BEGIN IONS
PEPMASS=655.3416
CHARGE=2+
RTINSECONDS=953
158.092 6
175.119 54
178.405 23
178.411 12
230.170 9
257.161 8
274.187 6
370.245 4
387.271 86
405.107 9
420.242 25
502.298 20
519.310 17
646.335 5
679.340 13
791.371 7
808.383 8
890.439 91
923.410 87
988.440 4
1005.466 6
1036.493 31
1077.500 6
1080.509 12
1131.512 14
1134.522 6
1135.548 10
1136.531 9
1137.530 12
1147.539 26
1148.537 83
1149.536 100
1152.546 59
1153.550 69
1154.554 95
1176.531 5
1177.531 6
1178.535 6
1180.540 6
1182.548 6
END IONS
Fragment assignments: {"y(1)": 175.119, "y(2)": 274.187, "y(3)": 387.271, "y(4)": 502.298, "y(6)": 791.371, "y(7)": 890.439, "b(1)": 420.242, "b(2)": 519.310, "b(3)": 679.340, "b(4)": 808.383, "b(5)": 923.410, "b(6)": 1036.493, "y(1)-NH3": 158.092, "y(2)-NH3": 257.161, "y(3)-NH3": 370.245, "precursor-H2O++": 646.335, "int(C(cam)ED)": 405.107}
Proposed peptide: (tmtpro)-DVC(cam)EDLVR
Certainty: 99%
Competing matches: nothing close
Chemical formula: C48[13C]7H93N13[15N]2O19S | Error: +1.4 ppm | Matched intensity: 45% | Cleavages seen: 7 of 7 | Protein: DNA-directed RNA polymerase III subunit RPC2 (POLR3B, Q9NW08) | Residues: 971-978 | Species: Homo sapiens

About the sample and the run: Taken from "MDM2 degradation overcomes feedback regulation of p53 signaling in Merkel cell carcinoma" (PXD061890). The specimen is from Homo sapiens. The proteins were cleaved with trypsin. Spectra were recorded on Orbitrap Fusion Lumos using HCD fragmentation.